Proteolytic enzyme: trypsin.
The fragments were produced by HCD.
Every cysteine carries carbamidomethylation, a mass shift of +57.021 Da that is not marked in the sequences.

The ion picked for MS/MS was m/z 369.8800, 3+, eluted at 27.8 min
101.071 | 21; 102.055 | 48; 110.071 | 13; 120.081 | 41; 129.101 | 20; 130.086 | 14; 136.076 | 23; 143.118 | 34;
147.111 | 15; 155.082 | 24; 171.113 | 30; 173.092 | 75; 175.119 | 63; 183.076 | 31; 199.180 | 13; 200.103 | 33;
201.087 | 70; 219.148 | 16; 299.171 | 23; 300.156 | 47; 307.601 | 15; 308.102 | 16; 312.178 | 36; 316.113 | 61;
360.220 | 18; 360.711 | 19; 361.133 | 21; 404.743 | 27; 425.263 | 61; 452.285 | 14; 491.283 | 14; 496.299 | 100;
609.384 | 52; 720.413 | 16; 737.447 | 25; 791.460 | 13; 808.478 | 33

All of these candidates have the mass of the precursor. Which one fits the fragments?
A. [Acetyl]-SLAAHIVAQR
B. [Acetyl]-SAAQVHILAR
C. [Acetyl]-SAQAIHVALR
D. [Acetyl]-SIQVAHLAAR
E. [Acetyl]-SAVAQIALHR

Option E.

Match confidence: 99%
Labelled peaks: 175.119 = y1 +R | 312.178 = y2 +H | 425.263 = y3 +L | 496.299 = y4 +A | 609.384 = y5 +I | 737.447 = y6 +Q | 808.478 = y7 +A | 404.743 = y7^2 | 201.087 = b2 +[Acetyl]-SA | 300.156 = b3 +V | 720.413 = y6-17 | 360.711 = y6-17^2 | 791.460 = y7-17 | 183.076 = b2-18 | 102.055 = a1 | 173.092 = a2 | 143.118 = AV-28 internal | 171.113 = AV internal | 200.103 = AQ internal | 299.171 = VAQ internal | 101.071 = imm Q | 110.071 = imm H